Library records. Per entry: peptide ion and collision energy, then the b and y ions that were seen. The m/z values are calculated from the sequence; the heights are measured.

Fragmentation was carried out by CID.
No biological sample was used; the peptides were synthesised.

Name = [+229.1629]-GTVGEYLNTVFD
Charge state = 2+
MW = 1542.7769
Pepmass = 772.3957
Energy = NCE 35
m=281.113 h=35.30 [y2]; m=487.308 h=5.88 [b3]; m=595.272 h=11.76 [y5]; m=673.372 h=17.65 [b5]; m=708.356 h=11.76 [y6]
m=836.435 h=17.65 [b6]; m=871.420 h=11.76 [y7]; m=949.519 h=35.30 [b7]; m=1063.562 h=11.76 [b8]; m=1164.610 h=17.65 [b9]
m=1263.678 h=100.00 [b10]
$$$$

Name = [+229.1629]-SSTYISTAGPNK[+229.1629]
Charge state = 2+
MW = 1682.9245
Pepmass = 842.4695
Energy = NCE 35
m=317.202 h=8.00 [b1]; m=376.276 h=26.00 [y1]; m=404.234 h=10.00 [b2]; m=490.319 h=5.00 [y2]; m=505.282 h=26.00 [b3]
m=587.371 h=39.99 [y3]; m=640.856 h=18.99 [y10^2+]; m=644.393 h=100.00 [y4]; m=668.345 h=73.00 [b4]; m=715.430 h=47.00 [y5]
m=781.429 h=70.02 [b5]; m=816.478 h=35.01 [y6]; m=868.461 h=31.01 [b6]; m=903.510 h=89.99 [y7]; m=969.509 h=20.00 [b7]
m=1016.594 h=38.99 [y8]; m=1040.546 h=32.01 [b8]; m=1097.568 h=26.00 [b9]; m=1179.657 h=18.99 [y9]; m=1194.620 h=1.00 [b10]
m=1280.705 h=9.00 [y10]; m=1308.663 h=9.00 [b11]; m=1367.737 h=9.00 [y11]
$$$$

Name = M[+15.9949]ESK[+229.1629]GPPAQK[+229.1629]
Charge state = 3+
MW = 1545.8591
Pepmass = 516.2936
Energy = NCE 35
m=252.671 h=2.00 [y2^2+]; m=277.085 h=8.00 [b2]; m=288.189 h=2.00 [y3^2+]; m=336.716 h=8.00 [y4^2+]; m=361.191 h=12.00 [b4^2+]
m=364.117 h=7.00 [b3]; m=376.276 h=37.01 [y1]; m=385.242 h=75.98 [y5^2+]; m=389.702 h=12.00 [b5^2+]; m=413.753 h=27.00 [y6^2+]
m=438.228 h=21.00 [b6^2+]; m=486.755 h=17.00 [b7^2+]; m=504.334 h=100.00 [y2]; m=522.273 h=10.00 [b8^2+]; m=575.371 h=17.00 [y3]
m=586.303 h=13.00 [b9^2+]; m=592.382 h=35.01 [y7^2+]; m=635.898 h=46.00 [y8^2+]; m=672.424 h=56.98 [y4]; m=700.419 h=6.00 [y9^2+]
m=721.375 h=15.00 [b4]; m=769.477 h=9.00 [y5]; m=778.397 h=26.00 [b5]; m=826.498 h=10.00 [y6]; m=875.449 h=3.00 [b6]
$$$$

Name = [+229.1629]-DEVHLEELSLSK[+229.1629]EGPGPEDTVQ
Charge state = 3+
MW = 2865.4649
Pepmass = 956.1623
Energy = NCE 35
m=345.197 h=2.00 [b1]; m=355.687 h=2.00 [b4^2+]; m=474.240 h=2.00 [b2]; m=476.750 h=4.00 [b6^2+]; m=541.272 h=14.00 [b7^2+]
m=573.308 h=3.00 [b3]; m=597.814 h=10.00 [b8^2+]; m=641.330 h=6.00 [b9^2+]; m=688.315 h=10.00 [y6]; m=697.872 h=1.00 [b10^2+]
m=710.367 h=4.00 [b4]; m=736.875 h=1.00 [y12^2+]; m=741.388 h=5.00 [b11^2+]; m=745.336 h=1.00 [y7]; m=823.451 h=3.00 [b5]
m=836.933 h=1.00 [y14^2+]; m=842.389 h=18.01 [y8]; m=893.475 h=3.00 [y15^2+]; m=899.411 h=22.00 [y9]; m=920.017 h=47.00 [b12^2+]
m=984.538 h=100.00 [b13^2+]; m=1013.049 h=93.02 [b14^2+]; m=1028.453 h=7.00 [y10]; m=1061.575 h=4.00 [b15^2+]; m=1081.536 h=6.00 [b7]
m=1090.086 h=26.00 [b16^2+]; m=1194.620 h=4.00 [b8]; m=1203.134 h=10.00 [b18^2+]; m=1260.647 h=8.00 [b19^2+]; m=1261.645 h=2.00 [y21^2+]
m=1281.652 h=1.00 [b9]; m=1311.171 h=4.00 [b20^2+]; m=1360.705 h=5.00 [b21^2+]; m=1385.711 h=3.00 [y11]; m=1394.736 h=1.00 [b10]
m=1472.743 h=5.00 [y12]; m=1672.859 h=1.00 [y14]
$$$$